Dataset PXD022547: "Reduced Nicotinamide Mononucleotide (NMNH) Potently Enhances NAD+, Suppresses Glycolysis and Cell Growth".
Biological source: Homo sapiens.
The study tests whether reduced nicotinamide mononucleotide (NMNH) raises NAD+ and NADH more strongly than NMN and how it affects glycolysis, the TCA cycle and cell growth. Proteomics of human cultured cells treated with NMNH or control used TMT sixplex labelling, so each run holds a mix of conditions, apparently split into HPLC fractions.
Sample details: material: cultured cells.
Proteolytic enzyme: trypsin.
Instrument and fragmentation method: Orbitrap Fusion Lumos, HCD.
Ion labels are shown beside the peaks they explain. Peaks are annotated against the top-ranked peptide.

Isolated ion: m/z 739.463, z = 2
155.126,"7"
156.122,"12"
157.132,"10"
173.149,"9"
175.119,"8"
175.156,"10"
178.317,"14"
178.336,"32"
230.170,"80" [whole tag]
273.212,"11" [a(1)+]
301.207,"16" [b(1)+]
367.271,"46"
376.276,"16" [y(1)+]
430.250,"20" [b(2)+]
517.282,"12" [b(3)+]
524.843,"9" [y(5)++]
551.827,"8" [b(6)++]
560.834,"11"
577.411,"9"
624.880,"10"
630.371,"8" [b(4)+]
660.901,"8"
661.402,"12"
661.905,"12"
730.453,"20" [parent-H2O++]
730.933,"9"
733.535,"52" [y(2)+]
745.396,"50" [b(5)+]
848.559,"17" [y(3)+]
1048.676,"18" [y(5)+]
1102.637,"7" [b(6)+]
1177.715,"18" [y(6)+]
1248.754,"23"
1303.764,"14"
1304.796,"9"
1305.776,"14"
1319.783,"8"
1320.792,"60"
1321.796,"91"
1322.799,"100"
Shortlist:
1. [TMT6plex]-AESIDK[TMT6plex]K[TMT6plex], high
Mods: a TMT 6/10/11-plex tag on the N-terminus, a TMT 6/10/11-plex tag on K6 and a TMT 6/10/11-plex tag on K7 | Chemical formula: C57[13C]12H119N12[15N]3O19 | Explained intensity: 40% | Bond coverage: 6 of 6 | Precursor neutral mass: 1476.911 Da | Order taken from the database: none